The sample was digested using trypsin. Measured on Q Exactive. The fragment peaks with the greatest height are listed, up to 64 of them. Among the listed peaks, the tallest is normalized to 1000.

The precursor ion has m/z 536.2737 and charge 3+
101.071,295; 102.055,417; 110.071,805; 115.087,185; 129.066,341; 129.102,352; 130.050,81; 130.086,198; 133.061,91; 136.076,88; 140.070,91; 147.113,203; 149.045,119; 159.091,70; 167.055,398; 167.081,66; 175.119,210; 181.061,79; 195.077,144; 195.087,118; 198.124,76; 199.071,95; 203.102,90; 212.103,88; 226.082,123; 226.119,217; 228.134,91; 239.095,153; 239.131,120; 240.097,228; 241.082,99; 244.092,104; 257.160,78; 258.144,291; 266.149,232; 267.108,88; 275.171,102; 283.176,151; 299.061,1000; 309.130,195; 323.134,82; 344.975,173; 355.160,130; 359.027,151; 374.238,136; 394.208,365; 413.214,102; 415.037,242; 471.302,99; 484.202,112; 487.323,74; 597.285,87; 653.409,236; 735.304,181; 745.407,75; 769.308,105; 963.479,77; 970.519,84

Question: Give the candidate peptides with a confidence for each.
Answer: ENPPAQPQEEIVQK (secure)

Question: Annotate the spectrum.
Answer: a1 102.055 | y1-H2O 129.102 | immonium Q 101.071 | y2-NH3 258.144 | y1 147.113 | y1-NH3 130.086 | y3 374.238 | b2-H2O 226.082 | b2 244.092 | y2 275.171 | y8 970.519 | b3-H2O 323.134 | y2-H2O 257.160 | y6 745.407 | y4 487.323

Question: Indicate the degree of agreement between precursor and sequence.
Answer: The calculated value is m/z 536.2739, and the resulting error is -0.4 ppm.

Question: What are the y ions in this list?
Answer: y1, y2, y3, y4, y6 and y8.